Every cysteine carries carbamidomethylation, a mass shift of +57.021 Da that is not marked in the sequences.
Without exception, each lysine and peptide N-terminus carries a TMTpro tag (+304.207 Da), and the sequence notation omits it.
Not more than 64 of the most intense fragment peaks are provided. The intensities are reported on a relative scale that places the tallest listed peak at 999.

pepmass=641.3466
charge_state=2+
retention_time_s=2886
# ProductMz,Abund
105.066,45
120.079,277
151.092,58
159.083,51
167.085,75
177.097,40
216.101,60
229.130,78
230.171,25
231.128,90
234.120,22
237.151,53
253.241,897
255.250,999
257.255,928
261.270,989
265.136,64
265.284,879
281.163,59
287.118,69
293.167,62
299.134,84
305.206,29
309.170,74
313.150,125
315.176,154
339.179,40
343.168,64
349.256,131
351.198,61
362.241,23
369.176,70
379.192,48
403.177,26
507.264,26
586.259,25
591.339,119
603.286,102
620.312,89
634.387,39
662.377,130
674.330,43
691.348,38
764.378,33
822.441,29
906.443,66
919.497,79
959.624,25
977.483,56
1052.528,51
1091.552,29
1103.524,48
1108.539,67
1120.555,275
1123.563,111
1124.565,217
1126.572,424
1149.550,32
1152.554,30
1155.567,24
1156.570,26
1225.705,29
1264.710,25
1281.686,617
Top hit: ASQAPSNFR (probable)
Modified residues: only the fixed ones
Calculated monoisotopic mass: 1280.6798 Da
Error: -0.9 ppm
Bonds covered: 3 of 8
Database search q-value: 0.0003
Assignments: parent at 1281.686; imm F at 120.079; b4 at 662.377; b3 at 591.339; y5-NH3 at 603.286; y5 at 620.312; y8 at 906.443; y6 at 691.348

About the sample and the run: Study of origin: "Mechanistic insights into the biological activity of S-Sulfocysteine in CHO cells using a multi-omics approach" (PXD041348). The biological material was derived from Cricetulus griseus. The sample: run type: fraction series; strain: CHO-K1 GS; material: cells; extract: tryptic peptides, high pH reversed-phase fraction; fraction: fraction 3. The protease used was trypsin. Mass spectrometer: timsTOF Pro.